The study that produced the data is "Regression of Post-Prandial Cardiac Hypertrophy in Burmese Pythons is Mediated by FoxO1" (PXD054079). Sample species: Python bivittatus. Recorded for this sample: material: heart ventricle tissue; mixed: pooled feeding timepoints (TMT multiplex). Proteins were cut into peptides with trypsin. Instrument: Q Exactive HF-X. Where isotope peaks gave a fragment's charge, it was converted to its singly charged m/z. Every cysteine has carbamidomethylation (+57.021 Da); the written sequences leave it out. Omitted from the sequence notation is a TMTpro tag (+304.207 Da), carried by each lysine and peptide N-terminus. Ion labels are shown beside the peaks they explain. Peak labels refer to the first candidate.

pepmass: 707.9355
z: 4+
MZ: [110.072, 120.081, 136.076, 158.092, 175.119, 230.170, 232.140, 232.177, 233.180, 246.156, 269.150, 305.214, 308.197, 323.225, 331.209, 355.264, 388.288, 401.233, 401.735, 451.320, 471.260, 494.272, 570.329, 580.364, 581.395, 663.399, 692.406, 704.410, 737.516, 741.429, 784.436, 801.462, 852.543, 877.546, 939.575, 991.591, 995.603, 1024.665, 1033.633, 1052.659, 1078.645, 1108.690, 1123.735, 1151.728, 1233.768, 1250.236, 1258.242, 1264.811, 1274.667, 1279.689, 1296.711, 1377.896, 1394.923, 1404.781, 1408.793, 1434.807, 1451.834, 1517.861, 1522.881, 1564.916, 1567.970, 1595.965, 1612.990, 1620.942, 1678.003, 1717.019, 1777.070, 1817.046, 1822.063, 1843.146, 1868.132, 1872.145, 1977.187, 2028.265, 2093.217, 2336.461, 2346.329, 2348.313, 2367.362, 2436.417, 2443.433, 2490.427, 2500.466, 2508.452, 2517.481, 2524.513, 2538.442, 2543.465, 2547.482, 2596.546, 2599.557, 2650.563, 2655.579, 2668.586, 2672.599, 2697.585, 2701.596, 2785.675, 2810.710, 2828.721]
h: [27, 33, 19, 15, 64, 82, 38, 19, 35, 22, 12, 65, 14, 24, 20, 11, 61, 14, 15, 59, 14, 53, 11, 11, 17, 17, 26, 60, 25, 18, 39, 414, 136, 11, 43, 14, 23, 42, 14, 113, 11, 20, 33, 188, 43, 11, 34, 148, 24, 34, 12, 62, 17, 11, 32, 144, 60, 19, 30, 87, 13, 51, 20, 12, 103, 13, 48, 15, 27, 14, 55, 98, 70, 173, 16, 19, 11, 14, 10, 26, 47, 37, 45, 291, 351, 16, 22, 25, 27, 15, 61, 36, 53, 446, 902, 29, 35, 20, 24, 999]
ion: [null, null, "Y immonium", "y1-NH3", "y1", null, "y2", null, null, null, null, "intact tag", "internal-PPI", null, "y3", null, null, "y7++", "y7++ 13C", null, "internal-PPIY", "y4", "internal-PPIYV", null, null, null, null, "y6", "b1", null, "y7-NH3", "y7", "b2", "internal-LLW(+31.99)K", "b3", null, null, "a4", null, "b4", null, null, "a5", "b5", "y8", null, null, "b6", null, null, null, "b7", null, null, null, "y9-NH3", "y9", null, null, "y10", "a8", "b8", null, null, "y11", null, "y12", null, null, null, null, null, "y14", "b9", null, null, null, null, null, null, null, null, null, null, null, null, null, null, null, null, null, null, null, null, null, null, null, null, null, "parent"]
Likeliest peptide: KDSLVLLW(+31.99)KPPIYVGR
Chance of being right: 0.90
Other possibilities: none in contention
PTMs: dioxidation on W8; Chemical formula: C115[13C]21H221N25[15N]6O32; Precursor mass error: -0.6 ppm; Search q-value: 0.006; Protein: Myomesin-1-like (LOC103061972, A0A9F2QWU4); Precursor neutral mass: 2827.713 Da; Residues whose order the peaks leave open: P11-I12